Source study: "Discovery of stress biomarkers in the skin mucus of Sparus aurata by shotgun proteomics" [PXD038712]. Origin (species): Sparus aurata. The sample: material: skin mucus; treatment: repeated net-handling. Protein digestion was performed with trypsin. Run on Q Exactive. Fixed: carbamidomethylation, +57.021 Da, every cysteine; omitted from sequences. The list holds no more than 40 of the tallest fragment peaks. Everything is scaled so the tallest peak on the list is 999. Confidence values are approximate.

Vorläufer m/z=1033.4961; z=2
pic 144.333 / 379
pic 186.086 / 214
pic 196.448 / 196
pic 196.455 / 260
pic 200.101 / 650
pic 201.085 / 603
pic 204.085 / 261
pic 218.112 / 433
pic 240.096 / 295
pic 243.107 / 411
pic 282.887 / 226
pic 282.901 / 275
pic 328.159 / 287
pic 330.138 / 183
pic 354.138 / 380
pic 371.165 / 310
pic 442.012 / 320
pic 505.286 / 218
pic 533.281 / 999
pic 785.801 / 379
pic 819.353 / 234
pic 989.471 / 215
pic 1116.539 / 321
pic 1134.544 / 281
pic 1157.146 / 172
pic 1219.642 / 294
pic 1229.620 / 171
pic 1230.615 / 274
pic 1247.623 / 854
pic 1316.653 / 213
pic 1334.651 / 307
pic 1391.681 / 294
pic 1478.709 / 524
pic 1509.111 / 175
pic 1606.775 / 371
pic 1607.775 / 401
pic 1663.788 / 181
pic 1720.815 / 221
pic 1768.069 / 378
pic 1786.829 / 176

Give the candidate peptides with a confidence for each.
1. IGPQHPTTNSTLSGSQGGQQA (confidence 0.99)

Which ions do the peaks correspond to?
186.086 -> QG internal, 200.101 -> y2-H2O, 201.085 -> y2-NH3, 218.112 -> y2, 243.107 -> QGG internal, 328.159 -> y3-H2O, 330.138 -> GSQG internal, 371.165 -> QGGQ internal, 505.286 -> a5, 533.281 -> b5, 819.353 -> y9, 1116.539 -> b11-H2O, 1134.544 -> b11, 1229.620 -> b12-H2O, 1230.615 -> b12-NH3, 1247.623 -> b12, 1316.653 -> b13-H2O, 1334.651 -> b13, 1391.681 -> b14, 1478.709 -> b15, 1606.775 -> b16, 1607.775 -> b16+i, 1663.788 -> b17, 1720.815 -> b18

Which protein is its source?
RAB2A, member RAS oncogene family (RAB2A, A0A671XT78), residues 187 to 207.

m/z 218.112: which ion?
The annotation at m/z 218.112 is y2, which stands for the last 2 residues (QA), charge 1+.

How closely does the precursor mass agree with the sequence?
Compared with the calculated m/z (1033.4985), the error amounts to -2.3 ppm.